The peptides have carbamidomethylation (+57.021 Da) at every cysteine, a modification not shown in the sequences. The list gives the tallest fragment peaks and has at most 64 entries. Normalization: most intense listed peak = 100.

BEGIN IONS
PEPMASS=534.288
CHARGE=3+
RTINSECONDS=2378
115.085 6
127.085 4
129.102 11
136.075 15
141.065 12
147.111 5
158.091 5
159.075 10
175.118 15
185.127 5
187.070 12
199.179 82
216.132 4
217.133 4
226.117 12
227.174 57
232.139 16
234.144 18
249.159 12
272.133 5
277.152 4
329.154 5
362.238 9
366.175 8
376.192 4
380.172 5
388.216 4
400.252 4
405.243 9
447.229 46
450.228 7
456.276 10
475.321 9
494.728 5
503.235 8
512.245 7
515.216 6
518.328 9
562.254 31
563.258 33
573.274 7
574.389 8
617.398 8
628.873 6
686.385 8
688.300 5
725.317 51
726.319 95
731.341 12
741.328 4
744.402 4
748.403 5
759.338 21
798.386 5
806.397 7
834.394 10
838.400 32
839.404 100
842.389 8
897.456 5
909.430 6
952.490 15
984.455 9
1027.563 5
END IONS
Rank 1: ADDGRPFPQVIK(+43.01)SK
Match confidence: fair, 75%
Measured neutral mass: 1599.842 Da
Assignments:
147.111,y1
234.144,y2
405.243,y3
518.328,y4
617.398,y5
187.070,b2
515.216,b5
759.338,b7
380.172,b7²⁺
984.455,b9
129.102,y1-H2O
216.132,y2-H2O
388.216,y3-NH3
741.328,b7-H2O
159.075,a2
731.341,a7

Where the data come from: Taxon: Homo sapiens. The sample: material: saliva. The proteins were cleaved with trypsin. Fragmentation: HCD; instrument: Q Exactive.